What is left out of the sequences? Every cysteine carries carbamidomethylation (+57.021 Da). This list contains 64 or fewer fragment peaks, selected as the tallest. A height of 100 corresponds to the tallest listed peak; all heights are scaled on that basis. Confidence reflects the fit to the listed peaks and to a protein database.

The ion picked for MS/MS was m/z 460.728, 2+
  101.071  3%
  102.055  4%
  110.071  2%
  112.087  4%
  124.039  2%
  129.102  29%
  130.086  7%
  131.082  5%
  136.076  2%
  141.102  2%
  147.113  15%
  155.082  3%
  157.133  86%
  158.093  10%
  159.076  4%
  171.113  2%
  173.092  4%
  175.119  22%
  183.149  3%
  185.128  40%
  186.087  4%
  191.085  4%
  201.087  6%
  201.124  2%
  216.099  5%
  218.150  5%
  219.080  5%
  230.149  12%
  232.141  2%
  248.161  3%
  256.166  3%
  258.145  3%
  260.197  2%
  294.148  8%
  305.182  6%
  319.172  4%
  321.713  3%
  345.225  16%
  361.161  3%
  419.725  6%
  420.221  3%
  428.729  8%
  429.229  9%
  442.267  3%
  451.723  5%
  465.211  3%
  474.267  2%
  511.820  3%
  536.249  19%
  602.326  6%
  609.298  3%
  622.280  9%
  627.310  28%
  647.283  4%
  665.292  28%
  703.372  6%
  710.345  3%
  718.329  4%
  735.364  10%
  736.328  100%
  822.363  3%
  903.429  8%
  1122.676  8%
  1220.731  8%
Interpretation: ALAEACGTK [confident]
Order not shown by the fragments: A1-L2
What each peak is: 102.06 is immonium E, 129.10 is y1-H2O, 130.09 is y1-NH3, 131.08 is int(GT-CO), 147.11 is y1, 157.13 is a2, 159.08 is int(GT), 173.09 is int(AE-CO), 185.13 is b2, 201.09 is int(AE), 230.15 is y2-H2O, 248.16 is y2, 256.17 is b3, 305.18 is y3, 451.72 is precursor-H2O++, 465.21 is y4, 536.25 is y5, 647.28 is y6-H2O, 665.29 is y6, 736.33 is y7

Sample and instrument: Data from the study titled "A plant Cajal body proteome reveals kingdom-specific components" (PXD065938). Species of origin: Nicotiana benthamiana. Digestion was done with trypsin. Fragment m/z values are singly charged equivalents where a charge could be assigned, and as recorded otherwise.